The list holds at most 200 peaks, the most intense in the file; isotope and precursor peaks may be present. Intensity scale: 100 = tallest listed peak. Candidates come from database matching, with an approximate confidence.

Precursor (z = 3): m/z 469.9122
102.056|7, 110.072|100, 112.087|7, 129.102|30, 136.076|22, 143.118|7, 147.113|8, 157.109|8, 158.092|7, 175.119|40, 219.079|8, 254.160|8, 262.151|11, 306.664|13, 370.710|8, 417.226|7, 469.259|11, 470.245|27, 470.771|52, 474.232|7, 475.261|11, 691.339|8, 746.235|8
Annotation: 175.12 is y1, 475.26 is y5, 306.66 is y6++, 254.16 is b2, 417.23 is b3, 157.11 is y1-H2O, 158.09 is y1-NH3, 110.07 is imm(H), 112.09 is imm(R-NH3), 136.08 is imm(Y)
Peptide candidates:
* RPYPPGQHGATAR (90%)
Modifications: none | Formula: C61H94N22O17 | Theoretical neutral mass: 1406.7167 Da | Share of listed intensity explained: 53% | Backbone bonds with an ion: 5 of 12 | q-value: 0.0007 | Order taken from the database: R1-P2, P4-Q7, G9-A12

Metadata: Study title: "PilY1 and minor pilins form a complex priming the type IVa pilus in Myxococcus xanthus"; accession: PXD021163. The biological material was derived from Myxococcus xanthus DK 1622. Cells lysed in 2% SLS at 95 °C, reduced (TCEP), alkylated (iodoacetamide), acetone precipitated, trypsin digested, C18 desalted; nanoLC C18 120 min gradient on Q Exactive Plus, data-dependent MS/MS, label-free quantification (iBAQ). Recorded for this sample: strain: DK1622 derivative. Digestion of the proteins employed trypsin.